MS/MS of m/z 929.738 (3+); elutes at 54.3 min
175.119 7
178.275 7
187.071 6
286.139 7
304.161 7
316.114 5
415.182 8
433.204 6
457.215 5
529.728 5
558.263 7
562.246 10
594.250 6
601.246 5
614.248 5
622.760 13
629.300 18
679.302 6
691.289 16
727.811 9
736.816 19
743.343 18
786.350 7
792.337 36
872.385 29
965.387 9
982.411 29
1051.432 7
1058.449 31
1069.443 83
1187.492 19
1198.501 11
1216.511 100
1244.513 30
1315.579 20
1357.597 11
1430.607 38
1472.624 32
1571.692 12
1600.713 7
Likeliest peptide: REGNTANEGEEGLDVFSW[Trp->Kynurenin]TEEEER 90%
Elemental formula: C114H171N33O49
Calculated mass: 2786.1903 Da
Explained intensity: 98%
Bonds covered: 19 of 23
Measured neutral mass: 2786.192 Da
Order not fixed by the main ion series: R1-N4, G9-E10
Interpreted peaks:
  175.119 y1+
  187.071 internal EG
  286.139 internal GLD
  304.161 y2+
  316.114 internal EGE
  415.182 internal EGLD
  433.204 y3+
  457.215 b4+
  529.728 b10++
  558.263 b5+
  562.246 y4+
  594.250 b11++
  614.248 b12-NH3++
  622.760 b12++
  629.300 b6+
  679.302 b13++
  691.289 y5+
  727.811 b14-H2O++
  736.816 b14++
  743.343 b7+
  786.350 b15++
  792.337 y6+
  872.385 b8+
  965.387 y7-NH3+
  982.411 y7+
  1051.432 y8-H2O+
  1058.449 b10+
  1069.443 y8+
  1187.492 b11+
  1198.501 y9-H2O+
  1216.511 y9+
  1244.513 b12+
  1315.579 y10+
  1357.597 b13+
  1430.607 y11+
  1472.624 b14+
  1571.692 b15+
  1600.713 y13+

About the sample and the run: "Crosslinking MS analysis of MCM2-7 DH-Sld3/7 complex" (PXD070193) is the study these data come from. The analysed material came from Saccharomyces cerevisiae. Recorded for this sample: run type: fraction series; material: purified MCM2-7 double hexamer-Sld3/Sld7 protein complex; treatment: BS3 crosslinking; dose: 5 mM BS3; extract: tryptic peptides, size exclusion enriched crosslinked peptides; fraction: SEC fraction 8. Proteins were proteolysed with trypsin. Data were collected on Orbitrap Fusion Lumos.